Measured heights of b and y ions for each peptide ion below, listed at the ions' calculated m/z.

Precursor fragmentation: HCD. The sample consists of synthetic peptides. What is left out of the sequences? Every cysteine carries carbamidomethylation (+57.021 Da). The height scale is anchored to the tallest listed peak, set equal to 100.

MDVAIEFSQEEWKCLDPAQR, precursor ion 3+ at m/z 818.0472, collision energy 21
175.119 4 y1
247.075 77 b2
346.143 80 b3
417.180 76 b4
471.267 71 y4
494.256 11 y8 2+
530.264 44 b5
586.294 16 y5
587.295 19 y9 2+
651.817 5 y10 2+
659.307 19 b6
699.378 5 y6
716.338 8 y11 2+
780.367 12 y12 2+
806.375 15 b7
823.883 33 y13 2+
859.409 13 y7
897.417 52 y14 2+
961.939 100 y15 2+
991.437 5 b16 2+
1018.481 61 y16 2+
1053.999 49 y17 2+
1103.533 12 y18 2+
1161.047 9 y19 2+

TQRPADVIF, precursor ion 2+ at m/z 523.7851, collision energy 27
166.086 29 y1
230.114 1 b2
279.170 11 y2
335.169 7 b6 2+
384.704 20 b7 2+
386.215 3 b3
441.246 8 b8 2+
554.305 1 b5
661.356 1 y6
669.331 25 b6
768.400 100 b7
817.457 2 y7
881.484 39 b8

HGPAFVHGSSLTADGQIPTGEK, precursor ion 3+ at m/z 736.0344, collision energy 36
147.113 12 y1
167.092 13 y3 2+
195.088 49 b2
333.177 14 y3
363.178 4 b4
373.690 18 b7 2+
402.201 15 b8 2+
445.717 17 b9 2+
489.233 6 b10 2+
510.246 13 b5
531.277 100 y5
609.314 39 b6
644.361 6 y6
689.331 12 b14 2+
746.373 4 b7
781.871 4 b16 2+
829.441 5 y8
944.468 5 y9
1015.505 7 y10
1116.553 5 y11

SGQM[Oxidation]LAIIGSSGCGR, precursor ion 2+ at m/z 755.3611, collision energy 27
145.061 2 b2
175.119 1 y1
232.140 4 y2
273.119 13 b3
392.171 1 y3
420.155 21 b4
449.193 6 y4
533.239 14 b5
536.225 10 y5
604.276 28 b6
619.305 1 y12 2+
623.257 14 y6
680.278 100 y7
683.334 3 y13 2+
717.360 25 b7
793.362 91 y8
830.444 12 b8
887.466 5 b9
906.446 62 y9
977.483 63 y10
1090.567 24 y11
1237.603 8 y12

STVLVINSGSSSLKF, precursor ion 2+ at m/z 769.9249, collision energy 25
166.086 3 y1
189.087 10 b2
288.155 52 b3
294.181 25 y2
401.239 76 b4
407.265 4 y3
494.297 6 y4
500.308 55 b5
520.275 2 y10 2+
569.809 1 y11 2+
581.329 6 y5
613.392 13 b6
626.351 6 y12 2+
668.361 5 y6
675.885 6 y13 2+
725.383 15 y7
727.435 2 b7
812.415 24 y8
814.467 4 b8
871.488 1 b9
926.458 59 y9
958.520 2 b10
1039.542 100 y10
1045.552 1 b11
1132.584 1 b12
1138.610 58 y11
1245.668 3 b13
1251.694 27 y12
1350.763 4 y13

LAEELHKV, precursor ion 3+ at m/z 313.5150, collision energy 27
118.086 16 y1
185.128 16 b2
246.181 85 y2
248.666 10 y4 2+
313.187 14 y5 2+
377.708 9 y6 2+
383.240 100 y3
413.227 35 y7 2+
496.324 31 y4
625.367 65 y5
754.409 29 y6

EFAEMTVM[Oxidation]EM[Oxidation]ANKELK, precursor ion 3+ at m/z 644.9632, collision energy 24
147.113 7 y1
260.197 7 y2
277.118 9 b2
348.155 3 b3
489.750 3 y8 2+
563.268 13 y9 2+
612.802 20 y10 2+
663.326 67 y11 2+
728.846 100 y12 2+
793.367 52 y13 2+
828.886 58 y14 2+
902.420 4 y15 2+
978.492 3 y8
1125.528 2 y9